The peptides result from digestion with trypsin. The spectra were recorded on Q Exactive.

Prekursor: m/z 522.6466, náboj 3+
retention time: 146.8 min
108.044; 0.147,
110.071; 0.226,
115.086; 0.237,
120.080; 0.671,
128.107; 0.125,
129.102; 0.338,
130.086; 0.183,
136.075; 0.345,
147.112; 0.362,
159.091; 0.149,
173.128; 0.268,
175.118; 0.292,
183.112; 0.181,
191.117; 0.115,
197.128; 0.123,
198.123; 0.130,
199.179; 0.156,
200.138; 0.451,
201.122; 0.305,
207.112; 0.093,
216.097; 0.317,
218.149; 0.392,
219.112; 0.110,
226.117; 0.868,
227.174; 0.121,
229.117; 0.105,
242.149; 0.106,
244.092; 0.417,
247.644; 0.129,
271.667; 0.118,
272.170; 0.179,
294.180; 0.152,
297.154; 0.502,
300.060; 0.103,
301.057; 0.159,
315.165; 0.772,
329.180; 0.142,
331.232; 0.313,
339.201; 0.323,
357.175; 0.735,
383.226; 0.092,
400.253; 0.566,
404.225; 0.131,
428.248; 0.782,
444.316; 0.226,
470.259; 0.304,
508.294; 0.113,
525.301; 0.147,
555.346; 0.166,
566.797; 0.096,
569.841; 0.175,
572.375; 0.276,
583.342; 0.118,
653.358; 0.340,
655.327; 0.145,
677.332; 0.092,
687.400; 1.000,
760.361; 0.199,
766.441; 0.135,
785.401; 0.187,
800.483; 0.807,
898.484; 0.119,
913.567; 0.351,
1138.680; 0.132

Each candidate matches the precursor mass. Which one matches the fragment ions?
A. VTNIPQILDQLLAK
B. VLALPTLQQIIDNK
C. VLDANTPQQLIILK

A, peptide VTNIPQILDQLLAK.

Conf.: 0.99
Explained peaks: {"y6": 687.40, "internal PQ": 226.12, "y7": 800.48, "b4": 428.25, "b3": 315.17, "internal LDQ": 357.18, "a4": 400.25, "b3-H2O": 297.15, "y2-H2O": 200.14, "internal DQ": 244.09, "y2": 218.15, "y1": 147.11, "y8": 913.57, "b6": 653.36, "y1-H2O": 129.10, "internal IPQ": 339.20, "internal TN": 216.10, "y3": 331.23, "b2": 201.12, "internal QILD": 470.26, "y5": 572.38, "a2": 173.13, "y4": 444.32, "y1-NH3": 130.09, "b2-H2O": 183.11, "y10^2+": 569.84, "y5-NH3": 555.35, "internal IL-CO": 199.18, "b5": 525.30, "internal TNI": 329.18, "b7": 766.44, "y10": 1138.68, "internal PQ-CO": 198.12, "internal IL": 227.17, "internal QI": 242.15, "internal LD": 229.12}